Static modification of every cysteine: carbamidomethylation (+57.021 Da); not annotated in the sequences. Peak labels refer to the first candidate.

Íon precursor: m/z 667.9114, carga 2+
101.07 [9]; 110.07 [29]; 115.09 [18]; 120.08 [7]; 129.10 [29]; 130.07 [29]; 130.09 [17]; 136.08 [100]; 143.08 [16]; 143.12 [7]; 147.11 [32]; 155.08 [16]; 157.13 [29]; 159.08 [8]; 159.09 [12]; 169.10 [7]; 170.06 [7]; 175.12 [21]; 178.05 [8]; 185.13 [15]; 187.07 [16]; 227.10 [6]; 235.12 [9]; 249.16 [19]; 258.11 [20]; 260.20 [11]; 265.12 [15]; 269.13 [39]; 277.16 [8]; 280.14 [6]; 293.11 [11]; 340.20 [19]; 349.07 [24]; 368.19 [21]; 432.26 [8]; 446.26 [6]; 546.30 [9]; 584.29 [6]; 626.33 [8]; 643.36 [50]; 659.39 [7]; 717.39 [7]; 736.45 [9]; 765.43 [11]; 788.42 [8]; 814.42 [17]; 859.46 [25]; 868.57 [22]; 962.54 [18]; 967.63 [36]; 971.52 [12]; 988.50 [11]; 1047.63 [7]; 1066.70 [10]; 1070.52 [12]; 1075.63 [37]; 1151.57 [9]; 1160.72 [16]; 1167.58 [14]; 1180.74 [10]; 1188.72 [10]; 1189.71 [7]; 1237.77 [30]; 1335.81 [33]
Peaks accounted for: 147.11: y1 +K, 260.20: y2 +L, 868.57: y7, 967.63: y8 +V, 1066.70: y9 +V, 1180.74: y10 +N, 1237.77: y11 +G, 155.08: b2 +PG, 269.13: b3 +N, 368.19: b4 +V, 736.45: b7 +VLR, 962.54: b9 +PE, 1075.63: b10 +L, 1188.72: b11 +L, 129.10: y1-H2O, 130.09: y1-NH3, 340.20: a4, 1047.63: a10, 1160.72: a11
Assignment: PGNVVLRPELLK
Confidence: confident
Alternatives: n/a
Modifications: none
Molecular formula: C61H107N17O16
Calculated mass: 1333.8082 Da
Precursor mass error: +0.1 ppm
Cleavages seen: 9 of 11
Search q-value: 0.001
From protein: Fructose-bisphosphate aldolase (fba2, A0ABY3Z4Z8)
Neutral mass: 1333.808 Da
Residues the ladder does not order: L6-R7, P8-E9

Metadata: In terms of species, the sample is from Streptomyces rimosus subsp. rimosus. Sample conditions: material: cells. Proteins were cut into peptides with trypsin. Instrument | Q Exactive HF. The peak lists were processed by MaxQuant, which moves fragments of known charge to their 1+ m/z.